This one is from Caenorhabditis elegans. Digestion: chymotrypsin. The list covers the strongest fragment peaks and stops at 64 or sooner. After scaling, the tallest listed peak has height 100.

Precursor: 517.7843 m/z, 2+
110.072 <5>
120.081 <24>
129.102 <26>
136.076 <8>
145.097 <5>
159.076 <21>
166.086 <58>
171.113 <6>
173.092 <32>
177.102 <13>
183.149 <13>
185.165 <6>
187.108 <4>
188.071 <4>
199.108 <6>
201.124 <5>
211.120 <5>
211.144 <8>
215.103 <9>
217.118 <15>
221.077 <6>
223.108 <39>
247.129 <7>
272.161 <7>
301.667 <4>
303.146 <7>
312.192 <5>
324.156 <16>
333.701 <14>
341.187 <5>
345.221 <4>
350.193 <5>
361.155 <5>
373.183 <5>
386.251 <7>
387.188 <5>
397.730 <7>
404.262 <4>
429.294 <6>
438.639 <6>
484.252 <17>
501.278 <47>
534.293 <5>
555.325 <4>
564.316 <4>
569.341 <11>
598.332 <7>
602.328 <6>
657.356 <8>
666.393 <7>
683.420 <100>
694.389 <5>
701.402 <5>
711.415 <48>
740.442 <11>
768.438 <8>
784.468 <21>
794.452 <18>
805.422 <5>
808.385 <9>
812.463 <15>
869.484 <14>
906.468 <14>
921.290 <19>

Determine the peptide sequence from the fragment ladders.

With a charge of 2+, the precursor at m/z 517.7843 amounts to 1033.554 Da as a neutral molecule.

y ions read from the C-terminal end; the starting point is water plus a proton (19.018):
y1 166.086: +147.068 = F
y2 223.108: +57.022 = G
y3 324.156: +101.048 = T
y5 534.293: +210.137 = maybe L/I + P; order not shown
y7 805.422: +271.129 = maybe D + R; order not shown
y8 906.468: +101.046 = T
From the last y ion up to MH+: 128.09 = K

b ladder (N-terminus first), start = proton (1.007):
b? 386.251: +385.244 = an unread stretch
b? 501.278: +115.027 = D
b? 598.332: +97.054 = P
b? 711.415: +113.083 = L/I
b? 812.463: +101.048 = T
b? 869.484: +57.021 = G
Gap from the last b ion to MH+ - H2O: 147.07 = F

Across the two ladders, b 386.251 to the complement of y 805.422: 156.10 = R

Match = KTRDPITGF, mass (calc.) = 1033.556 Da. The masses do not tell L from I, so that choice is not read from the ladders.

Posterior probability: 99%
Interpreted peaks: a6 683.420; y1 166.086; b6 711.415; b4 501.278; y2 223.108; imm. F 120.081; internal-TG 159.076; a7 784.468; b7-H2O 794.452; b4-NH3 484.252; y3 324.156; b7 812.463; y8 906.468; b8 869.484; internal-PI-CO 183.149; internal-PI 211.144; b5 598.332; internal-ITG 272.161; b3 386.251; b7-H2O++ 397.730; b6-NH3 694.389; y5 534.293; y7 805.422; internal-PIT 312.192; internal-TRD 373.183